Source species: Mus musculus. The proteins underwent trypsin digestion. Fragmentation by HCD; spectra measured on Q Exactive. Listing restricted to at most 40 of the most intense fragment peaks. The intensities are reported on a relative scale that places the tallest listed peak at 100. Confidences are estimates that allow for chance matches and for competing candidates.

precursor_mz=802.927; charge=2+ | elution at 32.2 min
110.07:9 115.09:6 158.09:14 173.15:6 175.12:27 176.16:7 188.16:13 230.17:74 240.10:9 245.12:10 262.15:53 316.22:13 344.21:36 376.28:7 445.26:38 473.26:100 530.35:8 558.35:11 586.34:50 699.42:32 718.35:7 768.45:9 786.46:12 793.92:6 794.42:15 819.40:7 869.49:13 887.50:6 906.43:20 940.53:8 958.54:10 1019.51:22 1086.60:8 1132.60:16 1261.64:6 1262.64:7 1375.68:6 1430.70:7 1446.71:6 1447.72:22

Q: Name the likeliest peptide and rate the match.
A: {"[TMT6plex]-NEILSTAQQESR": 0.99}

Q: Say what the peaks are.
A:
y1-NH3+ 158.09
y1+ 175.12
cleaved tag 230.17
y2-NH3+ 245.12
y2+ 262.15
a1+ 316.22
b1+ 344.21
a2+ 445.26
b2+ 473.26
a3+ 558.35
b3+ 586.34
b4+ 699.42
y6+ 718.35
b5-H2O+ 768.45
b5+ 786.46
p-H2O++ 793.92
p-NH3++ 794.42
y7+ 819.40
b6-H2O+ 869.49
b6+ 887.50
y8+ 906.43
b7-H2O+ 940.53
b7+ 958.54
y9+ 1019.51
b8+ 1086.60
y10+ 1132.60
y11+ 1261.64
y11+ M+1 1262.64

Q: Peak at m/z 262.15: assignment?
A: Peak m/z 262.15 -> y2+: the last 2 residues (SR), charge 1+.